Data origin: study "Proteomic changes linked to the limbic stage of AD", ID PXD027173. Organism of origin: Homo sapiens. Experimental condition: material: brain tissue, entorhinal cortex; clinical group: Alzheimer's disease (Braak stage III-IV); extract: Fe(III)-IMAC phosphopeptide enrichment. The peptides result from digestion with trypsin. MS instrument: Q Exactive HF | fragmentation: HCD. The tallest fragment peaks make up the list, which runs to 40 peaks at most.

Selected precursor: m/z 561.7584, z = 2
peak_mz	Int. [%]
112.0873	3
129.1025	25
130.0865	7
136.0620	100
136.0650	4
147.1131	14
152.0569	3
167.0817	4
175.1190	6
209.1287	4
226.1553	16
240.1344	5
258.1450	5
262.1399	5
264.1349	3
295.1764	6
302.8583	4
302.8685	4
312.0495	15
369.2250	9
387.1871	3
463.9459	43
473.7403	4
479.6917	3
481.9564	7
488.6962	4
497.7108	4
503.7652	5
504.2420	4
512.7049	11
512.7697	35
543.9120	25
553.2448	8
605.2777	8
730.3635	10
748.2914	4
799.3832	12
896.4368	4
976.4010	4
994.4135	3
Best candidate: KPS[+79.9663]PEELDK (0.99)
Elemental formula: C45H76N11O20P | Mass error: +1.5 ppm | Explained intensity: 36% | Cleavages seen: 6 of 8 | Species: Homo sapiens | Precursor neutral mass: 1121.502 Da | Residues the ladder does not order: P4-E6
Interpreted peaks: y1-H2O (129.1025), y1-NH3 (130.0865), y1 (147.1131), b2-NH3 (209.1287), b2 (226.1553), y2 (262.1399), b3-H3PO4 (295.1764), y8^2+ (497.7108), parent-H3PO4^2+ (512.7697), parent-NH3^2+ (553.2448), y6 (730.3635), b6 (748.2914), y7-H3PO4 (799.3832), y8-H3PO4 (896.4368), b8 (976.4010), y8 (994.4135)